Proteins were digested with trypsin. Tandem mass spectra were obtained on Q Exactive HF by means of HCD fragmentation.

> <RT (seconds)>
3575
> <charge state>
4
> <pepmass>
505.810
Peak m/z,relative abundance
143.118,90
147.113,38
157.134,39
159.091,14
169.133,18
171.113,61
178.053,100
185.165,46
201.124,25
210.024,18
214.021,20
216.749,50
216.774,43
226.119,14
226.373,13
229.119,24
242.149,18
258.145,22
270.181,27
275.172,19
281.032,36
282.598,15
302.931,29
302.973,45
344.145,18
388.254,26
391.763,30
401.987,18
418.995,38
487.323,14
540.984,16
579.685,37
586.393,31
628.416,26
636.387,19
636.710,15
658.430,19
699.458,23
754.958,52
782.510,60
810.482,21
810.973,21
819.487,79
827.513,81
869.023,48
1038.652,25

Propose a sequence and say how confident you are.
IGLVEDLNKGAKPVVVLQK
How sure: firm, 99%

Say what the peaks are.
143.118 = a2, 147.113 = y1, 171.113 = b2, 201.124 = internal VE-CO, 229.119 = internal VE, 242.149 = internal LQ, 258.145 = y2-NH3, 270.181 = internal GLV, 275.172 = y2, 344.145 = internal VED, 388.254 = y3, 391.763 = y7++, 487.323 = y4, 579.685 = y16+++, 586.393 = y5, 636.387 = y18+++, 754.958 = y14++, 782.510 = y7, 810.482 = y15-H2O++, 810.973 = y15-NH3++, 819.487 = y15++, 869.023 = y16++, 1038.652 = y10